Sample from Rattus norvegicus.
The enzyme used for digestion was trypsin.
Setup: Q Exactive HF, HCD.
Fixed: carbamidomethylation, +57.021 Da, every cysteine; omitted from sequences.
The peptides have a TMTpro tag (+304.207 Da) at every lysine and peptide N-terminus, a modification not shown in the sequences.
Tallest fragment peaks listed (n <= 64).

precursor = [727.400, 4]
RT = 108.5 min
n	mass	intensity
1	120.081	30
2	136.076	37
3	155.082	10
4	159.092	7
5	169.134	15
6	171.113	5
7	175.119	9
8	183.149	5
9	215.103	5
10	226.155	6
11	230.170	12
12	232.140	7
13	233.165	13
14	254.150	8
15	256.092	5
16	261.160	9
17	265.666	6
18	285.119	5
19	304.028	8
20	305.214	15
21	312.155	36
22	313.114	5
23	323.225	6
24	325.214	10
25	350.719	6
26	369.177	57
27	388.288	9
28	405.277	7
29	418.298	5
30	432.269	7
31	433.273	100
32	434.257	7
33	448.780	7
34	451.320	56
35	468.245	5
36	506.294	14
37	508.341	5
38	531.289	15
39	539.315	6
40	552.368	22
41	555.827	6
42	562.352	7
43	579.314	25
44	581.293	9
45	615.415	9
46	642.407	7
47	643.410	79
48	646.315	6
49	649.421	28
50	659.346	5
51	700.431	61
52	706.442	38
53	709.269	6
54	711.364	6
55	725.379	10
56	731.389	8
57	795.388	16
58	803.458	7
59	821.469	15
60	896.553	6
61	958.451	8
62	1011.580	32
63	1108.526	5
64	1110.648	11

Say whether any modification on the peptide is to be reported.
The answer is no.

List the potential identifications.
1. QPLGPVDVLFLSGGTDGQDGPTK	0.99

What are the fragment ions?
Imm-F 120.081, internal GP 155.082, internal LG 171.113, internal VD 215.103, internal LF-CO 233.165, internal GPV 254.150, internal LF 261.160, tag ion 305.214, internal PVD 312.155, y3++ 325.214, internal GPVD 369.177, a1 405.277, b1 433.273, y1 451.320, y2 552.368, internal PLGPVD 579.314, a3 615.415, b3 643.410, y3 649.421, b4 700.431, y4 706.442, y5-H2O 803.458, y5 821.469, b6 896.553, b7 1011.580, b8 1110.648

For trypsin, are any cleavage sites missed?
None present.

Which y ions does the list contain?
y1, y2, y3, y4 and y5.

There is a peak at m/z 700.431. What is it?
m/z 700.431: b4, the first 4 residues (QPLG), charge 1+.

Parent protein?
Glycerate kinase (Glyctk, Q0VGK3), residues 437 to 459.